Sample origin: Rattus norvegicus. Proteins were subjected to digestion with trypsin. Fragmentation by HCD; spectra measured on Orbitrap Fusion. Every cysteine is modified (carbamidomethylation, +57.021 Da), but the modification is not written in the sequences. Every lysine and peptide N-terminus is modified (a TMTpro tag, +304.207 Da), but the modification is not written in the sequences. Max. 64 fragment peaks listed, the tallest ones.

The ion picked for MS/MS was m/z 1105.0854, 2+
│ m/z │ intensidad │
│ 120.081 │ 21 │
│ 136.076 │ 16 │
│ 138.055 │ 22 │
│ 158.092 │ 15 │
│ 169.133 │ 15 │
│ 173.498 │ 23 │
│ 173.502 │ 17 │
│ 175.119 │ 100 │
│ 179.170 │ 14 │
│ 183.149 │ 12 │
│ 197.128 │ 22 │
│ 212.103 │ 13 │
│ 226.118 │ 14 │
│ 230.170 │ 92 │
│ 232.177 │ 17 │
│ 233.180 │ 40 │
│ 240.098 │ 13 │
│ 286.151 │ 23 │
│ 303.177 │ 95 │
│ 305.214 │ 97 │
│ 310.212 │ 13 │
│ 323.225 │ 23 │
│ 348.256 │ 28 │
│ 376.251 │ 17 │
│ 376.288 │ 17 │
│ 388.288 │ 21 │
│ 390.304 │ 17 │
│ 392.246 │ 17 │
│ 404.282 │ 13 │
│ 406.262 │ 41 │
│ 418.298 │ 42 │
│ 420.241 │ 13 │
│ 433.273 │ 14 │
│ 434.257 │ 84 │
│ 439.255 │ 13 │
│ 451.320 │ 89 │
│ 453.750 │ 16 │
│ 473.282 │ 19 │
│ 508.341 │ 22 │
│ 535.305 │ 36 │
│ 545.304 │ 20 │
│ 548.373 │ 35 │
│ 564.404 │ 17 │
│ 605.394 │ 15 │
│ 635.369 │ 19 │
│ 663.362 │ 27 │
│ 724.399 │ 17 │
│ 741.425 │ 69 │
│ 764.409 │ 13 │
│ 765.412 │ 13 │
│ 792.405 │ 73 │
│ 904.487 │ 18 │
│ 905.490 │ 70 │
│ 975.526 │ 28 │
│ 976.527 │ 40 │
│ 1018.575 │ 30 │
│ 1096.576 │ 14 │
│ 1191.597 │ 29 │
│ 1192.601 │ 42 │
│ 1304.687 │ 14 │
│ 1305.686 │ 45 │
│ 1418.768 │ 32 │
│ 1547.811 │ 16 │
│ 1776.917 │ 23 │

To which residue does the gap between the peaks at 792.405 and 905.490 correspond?
Peak-to-peak difference 113.085; matches leucine or isoleucine (L/I), residue mass 113.084.

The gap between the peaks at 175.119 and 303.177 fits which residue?
The difference is 128.058, which corresponds to glutamine (Q), residue mass 128.059.

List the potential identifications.
1) ETQELLSEAYPVLEQR [secure, 99%]

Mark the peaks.
136.08 imm(Y); 158.09 y1-NH3; 169.13 internal PV-CO; 175.12 y1; 197.13 internal PV; 286.15 y2-NH3; 303.18 y2; 305.21 tag ion; 310.21 internal PVL; 406.26 a1; 434.26 b1; 439.26 internal PVLE; 535.31 b2; 545.30 y4; 635.37 a3; 663.36 b3; 724.40 y6-NH3; 741.43 y6; 764.41 a4; 792.41 b4; 904.49 y7; 905.49 b5; 975.53 y8; 1018.58 b6; 1096.58 parent-NH3 2+; 1191.60 y10; 1192.60 y10 isotope; 1304.69 y11; 1305.69 b9

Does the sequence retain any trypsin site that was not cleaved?
No missed cleavages.

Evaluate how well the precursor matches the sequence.
Against the calculated m/z of 1105.0872, the error is -1.6 ppm.

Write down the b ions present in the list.
b1, b2, b3, b4, b5, b6 and b9.

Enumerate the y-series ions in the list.
y1, y2, y4, y6, y7, y8, y10 and y11.